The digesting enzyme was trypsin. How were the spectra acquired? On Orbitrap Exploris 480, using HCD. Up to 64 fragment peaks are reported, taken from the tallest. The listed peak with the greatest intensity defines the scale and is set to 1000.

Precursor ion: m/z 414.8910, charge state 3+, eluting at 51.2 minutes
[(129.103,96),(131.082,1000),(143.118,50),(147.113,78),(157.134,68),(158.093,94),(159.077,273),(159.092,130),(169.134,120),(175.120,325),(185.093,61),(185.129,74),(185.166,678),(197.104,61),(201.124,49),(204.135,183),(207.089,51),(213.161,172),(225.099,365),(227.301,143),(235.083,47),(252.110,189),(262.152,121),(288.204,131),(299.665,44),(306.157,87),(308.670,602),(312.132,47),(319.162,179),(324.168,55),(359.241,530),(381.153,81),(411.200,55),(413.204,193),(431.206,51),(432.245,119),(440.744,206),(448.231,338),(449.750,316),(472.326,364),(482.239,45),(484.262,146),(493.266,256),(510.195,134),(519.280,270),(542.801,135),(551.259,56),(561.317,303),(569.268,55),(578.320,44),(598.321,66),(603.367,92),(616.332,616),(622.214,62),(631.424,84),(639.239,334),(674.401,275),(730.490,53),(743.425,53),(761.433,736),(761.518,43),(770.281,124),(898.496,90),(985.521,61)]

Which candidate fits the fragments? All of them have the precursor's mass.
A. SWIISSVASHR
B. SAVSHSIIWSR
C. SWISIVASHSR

B; SAVSHSIIWSR. Looking at matched b and y ions, we get 2 for A, 15 for B and 3 for C.

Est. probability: 0.99
Interpreted peaks: 131.082 a2+, 158.093 y1-NH3+, 159.077 b2+, 159.092 imm(W), 175.120 y1+, 197.104 internal-SH-CO, 201.124 internal-SI, 207.089 internal-SH-H2O, 225.099 internal-SH, 262.152 y2+, 306.157 internal-VSH-H2O, 312.132 internal-SHS, 324.168 internal-VSH, 411.200 internal-VSHS, 431.206 y3-NH3+, 440.744 y7-H2O++, 448.231 y3+, 449.750 y7++, 482.239 b5+, 484.262 y8-H2O++, 493.266 y8++, 542.801 y9++, 551.259 b6-H2O+, 561.317 y4+, 569.268 b6+, 578.320 y10++, 674.401 y5+, 743.425 y6-H2O+, 761.433 y6+, 898.496 y7+, 985.521 y8+